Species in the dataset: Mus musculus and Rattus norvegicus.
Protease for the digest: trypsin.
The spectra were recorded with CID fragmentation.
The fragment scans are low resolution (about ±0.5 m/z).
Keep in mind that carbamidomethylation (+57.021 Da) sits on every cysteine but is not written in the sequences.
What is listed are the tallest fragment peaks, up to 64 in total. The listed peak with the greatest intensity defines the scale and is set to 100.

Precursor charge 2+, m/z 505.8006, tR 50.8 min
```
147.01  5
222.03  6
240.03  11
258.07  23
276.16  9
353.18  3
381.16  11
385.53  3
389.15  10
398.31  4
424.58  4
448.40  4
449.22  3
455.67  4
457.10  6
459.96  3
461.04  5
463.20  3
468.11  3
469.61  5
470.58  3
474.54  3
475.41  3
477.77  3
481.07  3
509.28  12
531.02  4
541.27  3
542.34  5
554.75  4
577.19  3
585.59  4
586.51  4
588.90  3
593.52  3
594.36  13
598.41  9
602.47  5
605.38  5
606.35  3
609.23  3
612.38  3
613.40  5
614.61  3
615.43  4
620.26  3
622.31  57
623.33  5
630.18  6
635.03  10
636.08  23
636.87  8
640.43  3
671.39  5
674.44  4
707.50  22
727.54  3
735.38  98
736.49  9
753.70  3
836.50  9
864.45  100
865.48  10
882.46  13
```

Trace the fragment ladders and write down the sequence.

Precursor m/z = 505.8006, charge = 2+, neutral mass = 1009.587 Da.

The y series is read from the C-terminus and starts from water plus a proton (19.018):
y1 147.01: +127.99 = K/Q
y2 276.16: +129.15 = E
y3 389.15: +112.99 = L/I
MH+ minus the last y ion: 621.44 = a gap, left open

Reading the b ions from the N-terminus, with a proton (1.007) as the start:
b ion 381.16: +380.15 = a gap, left open
b ion 509.28: +128.12 = K/Q
b ion 622.31: +113.03 = L/I
b ion 735.38: +113.07 = L/I
b ion 864.45: +129.07 = E
Delta mass, final b ion to full peptide (MH+ minus water): 128.13 = K/Q

Combined: [gap 380.15](K/Q)LLE(K/Q). These steps give only the mass of each gap. I and L are not distinguished.

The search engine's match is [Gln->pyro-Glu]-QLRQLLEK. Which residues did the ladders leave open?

[Gln->pyro-Glu]-QLR weighs 380.217, for the gap of 380.15.
The whole peptide comes to 1009.592 Da, against 1009.587 measured.

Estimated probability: 98%
Assigned peaks:
| m/z | ion |
|---|---|
| 147.01 | y1 |
| 276.16 | y2 |
| 389.15 | y3 |
| 381.16 | b3 |
| 509.28 | b4 |
| 622.31 | b5 |
| 735.38 | b6 |
| 864.45 | b7 |
| 258.07 | y2-H2O |
| 612.38 | y5-H2O |
| 613.40 | y5-NH3 |
| 882.46 | y7-NH3 |
| 605.38 | b5-NH3 |
| 353.18 | a3 |
| 594.36 | a5 |
| 606.35 | b5-NH3 iso1 |
| 623.33 | b5 iso1 |
| 736.49 | b6 iso1 |
| 865.48 | b7 iso1 |